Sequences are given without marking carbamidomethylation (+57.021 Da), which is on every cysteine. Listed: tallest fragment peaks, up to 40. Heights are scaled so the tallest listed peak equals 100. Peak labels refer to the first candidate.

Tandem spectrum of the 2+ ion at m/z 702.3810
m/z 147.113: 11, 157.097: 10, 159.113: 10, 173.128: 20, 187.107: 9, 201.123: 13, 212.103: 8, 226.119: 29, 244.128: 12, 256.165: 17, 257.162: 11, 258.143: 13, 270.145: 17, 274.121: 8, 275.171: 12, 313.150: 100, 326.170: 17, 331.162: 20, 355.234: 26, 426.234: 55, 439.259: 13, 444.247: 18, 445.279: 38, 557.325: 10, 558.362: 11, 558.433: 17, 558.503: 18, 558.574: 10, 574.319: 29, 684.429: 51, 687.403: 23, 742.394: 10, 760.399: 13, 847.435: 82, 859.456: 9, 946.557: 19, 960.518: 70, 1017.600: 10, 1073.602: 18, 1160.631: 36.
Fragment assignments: y1 = 147.113 | int IS-CO = 173.128 | int IS = 201.123 | b2-H2O = 226.119 | b2 = 244.128 | y2-H2O = 257.162 | y2-NH3 = 258.143 | int LC = 274.121 | y2 = 275.171 | b3-H2O = 313.150 | b3 = 331.162 | b4-H2O = 426.234 | b4 = 444.247 | y4 = 445.279 | b5 = 557.325 | y5 = 574.319 | y6 = 687.403 | y7 = 847.435 | y8 = 960.518 | y9 = 1073.602 | y10 = 1160.631
Top candidate: [Carbamyl]-SISLLCLEGLQK
Assignment confidence: firm
Molecular formula: C60H106N16O20S
Calculated monoisotopic mass: 1402.7490 Da
Intensity explained: 68%
Source protein: Fanconi anemia group I protein (FANCI, Q9NVI1)
Measured neutral mass: 1402.747 Da

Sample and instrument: Sample organism: Homo sapiens. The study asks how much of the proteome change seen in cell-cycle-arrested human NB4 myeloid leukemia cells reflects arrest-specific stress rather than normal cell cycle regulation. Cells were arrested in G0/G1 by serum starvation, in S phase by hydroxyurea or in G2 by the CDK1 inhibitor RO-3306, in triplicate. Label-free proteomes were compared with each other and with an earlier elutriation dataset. Conditions of this sample: strain: NB4; material: cells; medium: RPMI-1640; method: label-free nanoLC-MS/MS, Q Exactive, Top10 HCD. The proteins were cleaved with trypsin. The peptide ions were fragmented by HCD.